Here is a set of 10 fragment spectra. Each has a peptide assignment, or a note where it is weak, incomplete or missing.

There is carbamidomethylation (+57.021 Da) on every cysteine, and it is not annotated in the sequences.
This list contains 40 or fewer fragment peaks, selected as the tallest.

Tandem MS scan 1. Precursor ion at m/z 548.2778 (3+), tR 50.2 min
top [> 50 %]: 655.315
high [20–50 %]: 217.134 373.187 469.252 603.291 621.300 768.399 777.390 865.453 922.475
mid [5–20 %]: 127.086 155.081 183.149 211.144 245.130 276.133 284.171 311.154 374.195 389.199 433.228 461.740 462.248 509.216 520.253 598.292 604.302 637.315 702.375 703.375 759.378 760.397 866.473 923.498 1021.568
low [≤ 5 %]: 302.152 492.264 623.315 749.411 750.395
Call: PFQFTVGPLGEGGAHK picked at isotope +1
Chance of being right: 90%
Ions assigned: 655.32: y7 | 768.40: y8 | 777.39: b7 | 373.19: b3 | 922.48: y10 | 469.25: y5 | 621.30: b5 | 865.45: y9 | 217.13: a2 | 603.29: b5-H2O | 433.23: y9^2 | 284.17: y2 | 461.74: y10^2 | 520.25: b4 | 598.29: y6 | 759.38: b7-H2O | 155.08: int(GP) | 245.13: b2 | 183.15: int(PL-CO) | 276.13: int(FQ) | 127.09: int(GP-CO) | 211.14: int(PL) | 750.40: y8-H2O

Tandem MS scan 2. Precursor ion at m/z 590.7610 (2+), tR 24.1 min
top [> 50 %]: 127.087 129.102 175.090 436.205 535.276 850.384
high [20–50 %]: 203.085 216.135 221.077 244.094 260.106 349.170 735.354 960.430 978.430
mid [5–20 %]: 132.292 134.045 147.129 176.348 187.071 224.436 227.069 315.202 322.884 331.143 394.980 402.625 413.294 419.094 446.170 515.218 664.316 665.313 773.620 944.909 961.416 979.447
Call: AMQDAEVSKSD
Chance of being right: 99%
Ions assigned: 436.21: y4 | 175.09: a2 | 850.38: y8 | 535.28: y5 | 203.09: b2 | 978.43: y9 | 735.35: y7 | 216.14: int(SK) | 244.09: int(QD) | 349.17: y3 | 221.08: y2 | 260.11: int(MQ) | 960.43: b9 | 315.20: int(VSK) | 331.14: b3 | 446.17: b4 | 961.42: y9-NH3 | 664.32: y6 | 187.07: int(DA) | 134.05: y1

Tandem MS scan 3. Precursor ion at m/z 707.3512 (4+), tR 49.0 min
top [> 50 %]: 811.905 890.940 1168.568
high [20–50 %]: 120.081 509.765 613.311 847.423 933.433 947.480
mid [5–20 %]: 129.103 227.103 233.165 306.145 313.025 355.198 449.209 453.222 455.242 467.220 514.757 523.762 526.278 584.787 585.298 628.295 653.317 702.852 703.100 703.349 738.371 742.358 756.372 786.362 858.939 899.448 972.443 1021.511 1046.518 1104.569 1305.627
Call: PEKEGSSAFLSAFAVHPVSEGTLM(ox)YR
Chance of being right: 99%
Ions assigned: 890.94: y16^2 | 811.91: y14^2 | 1168.57: y10 | 120.08: imm(F) | 847.42: y15^2 | 933.43: b9 | 947.48: y17^2 | 738.37: y13^2 | 786.36: b8 | 703.35: precursor-NH3^4 M+1 | 653.32: y11^2 | 1104.57: y10-CH4SO | 467.22: b9^2 | 355.20: b3 | 858.94: y16-CH4SO^2 | 972.44: y8 | 703.10: precursor-NH3^4 | 756.37: y6 | 455.24: int(FAVH) | 523.76: b10^2 | 227.10: b2 | 702.85: y12^2 | 584.79: y10^2 | 306.15: int(SAF) | 1046.52: b10 | 628.30: b6 | 1305.63: y11 | 514.76: b10-H2O^2

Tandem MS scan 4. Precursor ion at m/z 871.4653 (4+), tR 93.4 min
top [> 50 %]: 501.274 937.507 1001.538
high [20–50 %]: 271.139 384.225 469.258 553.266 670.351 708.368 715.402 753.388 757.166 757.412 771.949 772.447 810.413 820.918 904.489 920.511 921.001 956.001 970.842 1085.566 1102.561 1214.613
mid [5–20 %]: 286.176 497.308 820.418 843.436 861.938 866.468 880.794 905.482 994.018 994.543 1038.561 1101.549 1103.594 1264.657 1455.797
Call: (carb)-FRLLGNVLVCVLAHHFGKEFTPPVQAAYQK
Chance of being right: 60%
Ions assigned: 1001.54: y9 | 501.27: y9^2 | 970.84: y26^3 | 904.49: y8 | 1214.61: y21^2 | 271.14: int(GNV) | 384.23: int(LGNV) | 1085.57: y10-NH3 | 708.37: y6 | 880.79: y23^3

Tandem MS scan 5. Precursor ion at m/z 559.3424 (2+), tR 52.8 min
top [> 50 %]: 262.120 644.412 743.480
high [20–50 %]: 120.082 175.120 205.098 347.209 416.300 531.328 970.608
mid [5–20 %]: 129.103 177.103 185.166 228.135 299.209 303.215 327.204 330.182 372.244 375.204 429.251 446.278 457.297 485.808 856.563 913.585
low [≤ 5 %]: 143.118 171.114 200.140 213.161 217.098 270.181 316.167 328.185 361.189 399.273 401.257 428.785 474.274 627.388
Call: FGGLVLDIKR
Chance of being right: 99%
Ions assigned: 644.41: y5 | 743.48: y6 | 262.12: b3 | 347.21: a4 | 416.30: y3 | 120.08: imm(F) | 531.33: y4 | 175.12: y1 | 205.10: b2 | 970.61: y9 | 913.59: y8 | 375.20: b4 | 228.14: int(GGL) | 446.28: a5 | 327.20: int(GGLV) | 485.81: y9^2 | 177.10: a2 | 372.24: y6^2 | 457.30: y8^2 | 303.22: y2 | 185.17: int(LV-CO) | 856.56: y7 | 143.12: int(GL-CO) | 474.27: b5 | 399.27: y3-NH3 | 627.39: y5-NH3 | 171.11: int(GL) | 428.79: y7^2 | 270.18: int(GLV) | 213.16: int(LV)

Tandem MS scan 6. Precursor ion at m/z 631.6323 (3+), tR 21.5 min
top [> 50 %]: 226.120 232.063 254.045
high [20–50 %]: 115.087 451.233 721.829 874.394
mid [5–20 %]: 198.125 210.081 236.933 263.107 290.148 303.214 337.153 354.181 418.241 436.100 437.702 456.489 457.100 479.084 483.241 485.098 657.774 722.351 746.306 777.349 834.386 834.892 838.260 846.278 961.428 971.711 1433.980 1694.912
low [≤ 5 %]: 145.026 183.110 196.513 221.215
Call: PQPQPQQQSPEDDDRK
Chance of being right: 90%
Ions assigned: 226.12: b2 | 874.39: y7 | 721.83: y12^2 | 451.23: b4 | 198.13: a2 | 354.18: int(QPQ) | 834.89: y14^2 M+1 | 961.43: y8 | 777.35: y6 | 303.21: y2 | 834.39: y14^2 | 418.24: y3 | 437.70: y7^2

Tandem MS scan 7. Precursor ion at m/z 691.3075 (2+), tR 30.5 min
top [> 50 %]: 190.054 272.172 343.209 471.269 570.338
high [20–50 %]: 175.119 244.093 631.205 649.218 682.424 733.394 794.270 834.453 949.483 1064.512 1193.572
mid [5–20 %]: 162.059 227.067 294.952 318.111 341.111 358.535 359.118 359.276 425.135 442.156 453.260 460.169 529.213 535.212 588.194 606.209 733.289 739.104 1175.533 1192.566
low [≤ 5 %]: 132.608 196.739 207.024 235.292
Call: (ac)-M(ox)QDDTYVQAPR
Chance of being right: 99%
Ions assigned: 471.27: y4 | 272.17: y2 | 190.05: b1 | 343.21: y3 | 570.34: y5 | 733.39: y6 | 631.21: b5-H2O | 794.27: b6-H2O | 649.22: b5 | 834.45: y7 | 949.48: y8 | 244.09: int(QD) | 1064.51: y9 | 175.12: y1 | 359.12: int(QDD) | 460.17: int(QDDT) | 1175.53: y10-NH3 | 1192.57: y10 | 453.26: y4-H2O | 162.06: a1 | 318.11: b2

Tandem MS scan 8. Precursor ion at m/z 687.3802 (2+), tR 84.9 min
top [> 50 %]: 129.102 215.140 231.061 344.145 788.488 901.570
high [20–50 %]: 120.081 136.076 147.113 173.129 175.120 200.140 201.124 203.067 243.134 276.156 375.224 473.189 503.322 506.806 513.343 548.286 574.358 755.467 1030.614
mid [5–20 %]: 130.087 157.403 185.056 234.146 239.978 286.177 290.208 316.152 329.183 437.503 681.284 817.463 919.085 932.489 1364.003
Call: DDLELTLAKVEK
Chance of being right: 99%
Ions assigned: 788.49: y7 | 901.57: y8 | 344.15: b3 | 231.06: b2 | 129.10: y1-H2O | 215.14: int(LT) | 375.22: y3 | 473.19: b4 | 1030.61: y9 | 147.11: y1 | 243.13: int(LE) | 574.36: y5 | 503.32: y4 | 200.14: int(AK) | 203.07: a2 | 506.81: y9-H2O^2 | 276.16: y2 | 316.15: a3 | 130.09: y1-NH3 | 286.18: int(TLA)

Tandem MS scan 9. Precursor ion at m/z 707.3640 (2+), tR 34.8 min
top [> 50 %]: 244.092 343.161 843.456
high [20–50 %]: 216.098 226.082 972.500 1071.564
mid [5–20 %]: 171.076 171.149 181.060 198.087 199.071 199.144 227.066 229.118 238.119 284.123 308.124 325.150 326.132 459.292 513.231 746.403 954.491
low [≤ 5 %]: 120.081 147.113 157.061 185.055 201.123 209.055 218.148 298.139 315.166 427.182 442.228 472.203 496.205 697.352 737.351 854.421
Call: NEVVEPSAEQIAK
Chance of being right: 99%
Ions assigned: 244.09: b2 | 343.16: b3 | 843.46: y8 | 226.08: b2-H2O | 216.10: a2 | 972.50: y9 | 1071.56: y10 | 326.13: b3-NH3 | 954.49: y9-H2O | 325.15: b3-H2O | 171.15: int(VV-CO) | 513.23: int(PSAEQ) | 229.12: int(EV) | 746.40: y7 | 199.14: int(VV) | 459.29: y4 | 227.07: b2-NH3 | 218.15: y2 | 442.23: b4 | 315.17: a3 | 147.11: y1 | 201.12: y2-NH3 | 737.35: b7-H2O

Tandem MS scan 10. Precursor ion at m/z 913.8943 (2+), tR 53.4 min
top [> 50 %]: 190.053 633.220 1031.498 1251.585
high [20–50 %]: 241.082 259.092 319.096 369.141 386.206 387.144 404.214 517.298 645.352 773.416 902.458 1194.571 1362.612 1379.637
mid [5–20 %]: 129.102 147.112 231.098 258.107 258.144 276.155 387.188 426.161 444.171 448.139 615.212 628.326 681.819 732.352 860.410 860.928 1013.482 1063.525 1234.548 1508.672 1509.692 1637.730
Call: (ac)-M(ox)EEQGYEEQQIQEK
Chance of being right: 99%
Ions assigned: 1251.59: y10 | 190.05: b1 | 1031.50: y8 | 633.22: b5 | 902.46: y7 | 259.09: int(EE) | 404.21: y3 | 517.30: y4 | 1379.64: y11 | 241.08: int(EE-H2O) | 319.10: b2 | 386.21: y3-H2O | 1362.61: y11-NH3 | 1194.57: y9 | 773.42: y6 | 645.35: y5 | 387.19: y3-NH3 | 448.14: b3 | 276.16: y2 | 258.14: y2-H2O | 129.10: y1-H2O | 147.11: y1 | 258.11: int(EQ) | 1637.73: y13 | 1013.48: y8-H2O | 681.82: y11-NH3^2 | 628.33: y5-NH3 | 444.17: int(EEQG) | 231.10: int(EE-CO) | 1234.55: y10-NH3 | 615.21: b5-H2O

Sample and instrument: This sample is of Homo sapiens origin. Fragmentation was carried out by HCD.